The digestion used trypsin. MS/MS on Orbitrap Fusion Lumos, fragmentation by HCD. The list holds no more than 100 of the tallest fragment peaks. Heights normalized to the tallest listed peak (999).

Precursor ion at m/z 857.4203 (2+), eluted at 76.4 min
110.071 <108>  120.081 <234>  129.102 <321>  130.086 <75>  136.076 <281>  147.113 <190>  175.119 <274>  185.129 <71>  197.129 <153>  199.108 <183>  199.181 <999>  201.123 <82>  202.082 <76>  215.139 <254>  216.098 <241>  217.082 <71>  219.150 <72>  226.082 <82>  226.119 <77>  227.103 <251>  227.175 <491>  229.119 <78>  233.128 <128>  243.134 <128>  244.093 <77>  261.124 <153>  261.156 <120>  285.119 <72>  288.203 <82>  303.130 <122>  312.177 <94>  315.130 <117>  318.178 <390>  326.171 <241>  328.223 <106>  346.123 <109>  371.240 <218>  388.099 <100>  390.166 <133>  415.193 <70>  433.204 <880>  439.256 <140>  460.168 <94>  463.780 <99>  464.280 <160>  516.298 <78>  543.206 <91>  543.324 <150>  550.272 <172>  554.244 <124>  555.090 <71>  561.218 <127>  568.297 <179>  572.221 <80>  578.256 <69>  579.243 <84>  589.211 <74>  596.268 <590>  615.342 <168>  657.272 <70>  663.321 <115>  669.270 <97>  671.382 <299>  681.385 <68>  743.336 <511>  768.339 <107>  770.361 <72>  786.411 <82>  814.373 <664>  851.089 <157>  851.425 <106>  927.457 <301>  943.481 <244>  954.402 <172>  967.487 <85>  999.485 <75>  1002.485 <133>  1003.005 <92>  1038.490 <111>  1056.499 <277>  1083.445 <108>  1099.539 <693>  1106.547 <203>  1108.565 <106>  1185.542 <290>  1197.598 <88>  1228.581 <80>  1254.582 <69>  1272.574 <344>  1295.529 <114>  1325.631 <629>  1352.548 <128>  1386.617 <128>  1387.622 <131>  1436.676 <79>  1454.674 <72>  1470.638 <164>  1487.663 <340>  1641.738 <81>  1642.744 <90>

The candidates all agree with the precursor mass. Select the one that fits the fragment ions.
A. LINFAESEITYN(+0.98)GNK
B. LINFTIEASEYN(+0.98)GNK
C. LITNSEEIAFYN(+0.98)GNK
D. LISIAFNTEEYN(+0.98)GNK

C - LITNSEEIAFYN(+0.98)GNK. In terms of matched b and y ions, the counts are 8 for A, 7 for B, 15 for C and 7 for D.

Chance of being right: 99%
Labelled peaks:
120.08: imm(F)
129.10: y1-H2O
130.09: y1-NH3
136.08: imm(Y)
147.11: y1
185.13: internal IA
197.13: internal IT-H2O
199.18: a2
202.08: internal NS
215.14: internal IT
216.10: internal TN
217.08: internal SE
227.18: b2
243.13: internal EI
261.16: y2
285.12: internal TNS-H2O
303.13: internal TNS
318.18: y3
328.22: b3
346.12: internal SEE
415.19: y4-H2O
433.20: y4
460.17: internal NSEE
579.24: y5-NH3
596.27: y5
743.34: y6
770.36: b7-NH3
814.37: y7
927.46: y8
1038.49: y9-H2O
1056.50: y9
1185.54: y10
1272.57: y11
1386.62: y12
1387.62: y12 iso1
1470.64: y13-NH3
1487.66: y13